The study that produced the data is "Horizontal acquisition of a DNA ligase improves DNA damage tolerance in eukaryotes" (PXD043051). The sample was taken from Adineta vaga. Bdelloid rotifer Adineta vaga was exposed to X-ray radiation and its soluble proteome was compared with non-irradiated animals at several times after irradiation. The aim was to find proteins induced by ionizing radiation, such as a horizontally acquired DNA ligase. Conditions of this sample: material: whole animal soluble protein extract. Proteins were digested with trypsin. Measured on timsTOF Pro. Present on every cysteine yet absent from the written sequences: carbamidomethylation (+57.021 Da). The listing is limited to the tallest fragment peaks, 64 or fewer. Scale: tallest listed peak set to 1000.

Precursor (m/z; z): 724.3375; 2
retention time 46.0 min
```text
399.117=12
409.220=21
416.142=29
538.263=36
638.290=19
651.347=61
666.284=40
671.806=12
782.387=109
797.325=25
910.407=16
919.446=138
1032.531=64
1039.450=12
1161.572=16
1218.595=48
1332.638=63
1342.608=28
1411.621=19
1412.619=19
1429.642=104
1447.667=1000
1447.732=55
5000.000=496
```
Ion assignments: 409.220 y3 +AYR, 538.263 y4 +E, 651.347 y5 +I, 782.387 y6 +M, 919.446 y7 +H, 1032.531 y8 +L, 1161.572 y9 +E, 1218.595 y10 +G, 1332.638 y11 +N, 416.142 b4, 666.284 b6 +LH, 797.325 b7 +M, 910.407 b8 +I, 1039.450 b9 +E, 399.117 b4-NH3, 638.290 a6, 1447.667 p
Peptide: DNGELHMIEAYR [near certain, 99%]
PTMs: none
Monoisotopic mass: 1446.6562 Da
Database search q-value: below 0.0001
Order not fixed by the main ion series: A10-R12